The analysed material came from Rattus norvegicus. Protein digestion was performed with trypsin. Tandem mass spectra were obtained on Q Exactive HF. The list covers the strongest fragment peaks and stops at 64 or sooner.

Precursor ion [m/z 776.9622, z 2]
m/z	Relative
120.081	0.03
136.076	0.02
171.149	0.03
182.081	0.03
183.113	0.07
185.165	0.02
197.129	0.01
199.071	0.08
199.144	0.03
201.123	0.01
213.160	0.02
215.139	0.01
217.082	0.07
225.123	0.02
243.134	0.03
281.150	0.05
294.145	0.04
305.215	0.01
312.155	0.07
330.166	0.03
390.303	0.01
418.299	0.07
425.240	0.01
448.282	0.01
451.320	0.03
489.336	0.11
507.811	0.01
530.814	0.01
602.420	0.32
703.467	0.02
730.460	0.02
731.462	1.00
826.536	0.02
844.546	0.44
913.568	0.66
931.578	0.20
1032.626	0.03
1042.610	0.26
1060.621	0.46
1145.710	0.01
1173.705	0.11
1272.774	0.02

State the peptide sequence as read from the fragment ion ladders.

Taking the precursor at m/z 776.9622 with its charge of 2+, we get a neutral mass of 1551.910 Da.

b-ion ladder, read starting at the N-terminus, from a single proton (1.007):
b1 418.299: +417.292 = L/I with the terminal +304.21
b2 489.336: +71.037 = A
b3 602.420: +113.084 = L/I
b4 731.462: +129.042 = E
b5 844.546: +113.084 = L/I
b6 931.578: +87.032 = S
b7 1060.621: +129.043 = E
b8 1173.705: +113.084 = L/I
b9 1272.774: +99.069 = V
MH+ - H2O - last b ion: 262.13 = a gap, perhaps V + Y

Partial sequence: [TMTpro]-LALELSELV<gap 262.13>. I and L are not distinguished.

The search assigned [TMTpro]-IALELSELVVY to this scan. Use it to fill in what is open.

Gap 262.13 -> VY (262.132)
Whole peptide: calculated 1551.908 Da, measured 1551.910.

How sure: firm, 99%
Peak identities: 182.08 y1, 281.15 y2, 418.30 b1, 489.34 b2, 602.42 b3, 731.46 b4, 844.55 b5, 931.58 b6, 1060.62 b7, 1173.71 b8, 1272.77 b9, 826.54 b5-H2O, 913.57 b6-H2O, 1042.61 b7-H2O, 390.30 a1, 703.47 a4, 1032.63 a7, 1145.71 a8, 171.15 internal VV-CO, 183.11 internal LS-H2O, 185.17 internal LV-CO, 199.07 internal SE-H2O, 199.14 internal VV, 201.12 internal LS, 213.16 internal LV, 215.14 internal LE-CO, 217.08 internal SE, 225.12 internal LE-H2O, 243.13 internal LE, 312.16 internal ELS-H2O, 330.17 internal ELS, 136.08 imm. Y, 305.22 tag ion